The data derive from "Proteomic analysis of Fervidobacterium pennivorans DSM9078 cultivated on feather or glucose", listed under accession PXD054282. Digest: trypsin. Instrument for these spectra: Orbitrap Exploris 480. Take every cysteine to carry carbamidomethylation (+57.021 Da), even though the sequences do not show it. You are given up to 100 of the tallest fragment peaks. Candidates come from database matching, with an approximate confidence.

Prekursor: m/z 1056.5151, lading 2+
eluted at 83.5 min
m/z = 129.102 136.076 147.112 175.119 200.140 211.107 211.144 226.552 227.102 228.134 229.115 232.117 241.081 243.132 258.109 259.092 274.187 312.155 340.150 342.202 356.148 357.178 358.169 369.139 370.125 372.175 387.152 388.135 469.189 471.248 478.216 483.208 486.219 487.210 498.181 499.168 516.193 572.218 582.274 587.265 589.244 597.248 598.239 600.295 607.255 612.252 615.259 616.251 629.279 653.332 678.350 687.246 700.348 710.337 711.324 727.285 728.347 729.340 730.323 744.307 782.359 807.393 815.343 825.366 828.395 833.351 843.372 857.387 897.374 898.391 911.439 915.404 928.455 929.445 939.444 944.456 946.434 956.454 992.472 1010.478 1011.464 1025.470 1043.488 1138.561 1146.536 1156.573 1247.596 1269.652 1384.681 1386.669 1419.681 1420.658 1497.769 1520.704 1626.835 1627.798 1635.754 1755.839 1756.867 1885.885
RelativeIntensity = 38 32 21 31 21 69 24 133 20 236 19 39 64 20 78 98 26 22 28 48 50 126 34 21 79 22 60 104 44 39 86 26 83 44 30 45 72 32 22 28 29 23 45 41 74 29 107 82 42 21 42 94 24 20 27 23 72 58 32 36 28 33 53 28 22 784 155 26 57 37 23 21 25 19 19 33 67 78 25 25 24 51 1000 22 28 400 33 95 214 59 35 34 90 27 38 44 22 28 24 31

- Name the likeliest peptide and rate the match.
  VQEEEIDILPLPEESEDK
Match confidence: confident
Alternatives: none in contention

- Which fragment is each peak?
  1043.49 is y9, 833.35 is y7, 1156.57 is y10, 228.13 is b2, 1384.68 is y12, 843.37 is b7, 357.18 is b3, 615.26 is b5, 388.14 is int. EEE, 259.09 is int. EE, 1269.65 is y11, 687.25 is int. PEESED, 1497.77 is y13, 478.22 is y4, 486.22 is b4, 370.13 is int. EEE-H2O, 956.45 is b8, 258.11 is int. QE, 607.26 is y5, 728.35 is b6, 516.19 is int. QEEE, 211.11 is b2-NH3, 946.43 is y8, 241.08 is int. EE-H2O, 387.15 is int. QEE, 815.34 is y7-H2O, 1025.47 is y9-H2O, 356.15 is int. PEE, 342.20 is int. IDI, 598.24 is b5-NH3, 469.19 is b4-NH3, 471.25 is int. EIDI, 129.10 is y1-H2O, 572.22 is int. PEESE, 589.24 is y5-H2O, 587.27 is a5, 1755.84 is y15, 340.15 is b3-NH3, 825.37 is b7-H2O, 711.32 is b6-NH3, 928.46 is a8, 211.14 is int. LP, 700.35 is a6, 597.25 is b5-H2O, 372.18 is int. EEI, 1138.56 is y10-H2O, 369.14 is int. QEE-H2O, 147.11 is y1, 200.14 is a2, 243.13 is int. EI, 227.10 is int. PE, 710.34 is b6-H2O